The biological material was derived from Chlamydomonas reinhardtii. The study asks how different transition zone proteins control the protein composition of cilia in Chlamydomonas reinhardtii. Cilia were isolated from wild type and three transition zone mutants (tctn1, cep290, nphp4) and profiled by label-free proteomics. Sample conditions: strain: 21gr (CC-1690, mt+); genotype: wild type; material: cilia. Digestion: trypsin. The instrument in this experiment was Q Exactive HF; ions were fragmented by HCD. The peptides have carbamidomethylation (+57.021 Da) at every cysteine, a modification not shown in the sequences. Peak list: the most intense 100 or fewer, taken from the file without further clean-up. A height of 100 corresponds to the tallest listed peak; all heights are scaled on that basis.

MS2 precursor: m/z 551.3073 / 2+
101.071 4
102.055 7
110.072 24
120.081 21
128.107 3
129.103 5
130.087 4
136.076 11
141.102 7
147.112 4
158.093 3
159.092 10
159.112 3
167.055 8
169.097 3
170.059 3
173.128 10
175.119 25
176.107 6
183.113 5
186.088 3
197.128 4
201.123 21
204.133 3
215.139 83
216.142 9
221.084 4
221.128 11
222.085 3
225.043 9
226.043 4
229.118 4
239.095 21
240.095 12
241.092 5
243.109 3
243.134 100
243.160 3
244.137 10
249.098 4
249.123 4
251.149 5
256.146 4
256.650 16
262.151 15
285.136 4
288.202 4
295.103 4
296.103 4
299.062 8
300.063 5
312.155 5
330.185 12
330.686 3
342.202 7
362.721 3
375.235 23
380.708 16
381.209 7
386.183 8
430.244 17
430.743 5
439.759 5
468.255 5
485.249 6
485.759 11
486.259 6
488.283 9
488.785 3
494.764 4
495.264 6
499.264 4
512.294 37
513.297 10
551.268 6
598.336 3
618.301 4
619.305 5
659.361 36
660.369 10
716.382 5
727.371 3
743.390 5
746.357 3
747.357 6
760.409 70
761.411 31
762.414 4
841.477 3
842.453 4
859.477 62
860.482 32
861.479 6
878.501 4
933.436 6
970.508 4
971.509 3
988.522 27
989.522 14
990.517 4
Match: IEVTFHLSR
Chance of being right: 99%
Molecular formula: C50H80N14O14; Intensity explained: 78%; Taxon: Chlamydomonas reinhardtii; Neutral mass: 1100.600 Da; Order not shown by the fragments: none
Peak annotations: 243.13 b2, 215.14 a2, 760.41 y6, 859.48 y7, 512.29 y4, 659.36 y5, 860.48 y7 isotope, 761.41 y6 isotope, 988.52 y8, 175.12 y1, 110.07 immonium H, 375.24 y3, 120.08 immonium F, 201.12 internal VT, 430.24 y7++, 380.71 y6++, 256.65 y4++, 262.15 y2, 989.52 y8 isotope, 330.19 y5++, 221.13 internal TF-CO, 485.76 y8-H2O++, 244.14 b2 isotope, 513.30 y4 isotope, 173.13 internal VT-CO, 660.37 y5 isotope, 216.14 a2 isotope, 386.18 internal TFH, 102.06 immonium E, 381.21 y6++ isotope, 342.20 b3, 495.26 y4-NH3, 486.26 y8-H2O++ isotope, 861.48 y7 2nd isotope, 485.25 internal VTFH, 430.74 y7++ isotope, 183.11 internal VT-H2O, 251.15 internal HL, 743.39 y6-NH3, 229.12 internal EV, 842.45 y7-NH3, 285.14 internal FH, 762.41 y6 2nd isotope, 494.76 y8++, 990.52 y8 2nd isotope, 970.51 y8-H2O, 249.12 internal TF, 499.26 internal TFHL, 971.51 y8-H2O isotope, 330.69 y5++ isotope, 158.09 y1-NH3, 727.37 b6